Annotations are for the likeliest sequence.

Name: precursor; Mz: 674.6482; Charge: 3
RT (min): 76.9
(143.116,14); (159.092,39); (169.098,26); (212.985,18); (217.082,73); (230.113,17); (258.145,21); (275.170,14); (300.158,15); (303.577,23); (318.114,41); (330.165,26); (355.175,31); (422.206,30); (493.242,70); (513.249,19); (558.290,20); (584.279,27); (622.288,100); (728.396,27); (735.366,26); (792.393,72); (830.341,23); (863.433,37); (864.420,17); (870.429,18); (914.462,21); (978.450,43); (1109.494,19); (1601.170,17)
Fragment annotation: y2 275.170, y3 422.206, y4 493.242, y5 622.288, y6 735.366, y7 792.393, y8 863.433, y9 978.450, y10 1109.494, b2 217.082, b3 330.165, y2-NH3 258.145, y5-CH4SO 558.290, y7-CH4SO 728.396, PA internal 169.098, SAA internal 230.113, PAW internal 355.175, PAWSAA internal 584.279, immonium W 159.092
ID: TDLPAWSAAMDAGLEAM(ox)QK, 0.99
Elemental formula: C86H136N22O30S2
Calculated monoisotopic mass: 2020.9234 Da
Mass error: -0.3 ppm
Share of listed intensity explained: 76%
Bond coverage: 11 of 18
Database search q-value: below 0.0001
Organism: Bos taurus
Order not shown by the fragments: T1-D2, P4-A9, Q18-K19

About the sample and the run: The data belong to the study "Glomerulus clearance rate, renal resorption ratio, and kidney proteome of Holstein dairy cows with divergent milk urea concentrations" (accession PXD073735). Organism of origin: Bos taurus. Sample details: strain: German Holstein; material: kidney cortex and medulla; medium: total mixed ration, 15% crude protein. Proteins were cut into peptides with trypsin. Instrument = Q Exactive HF.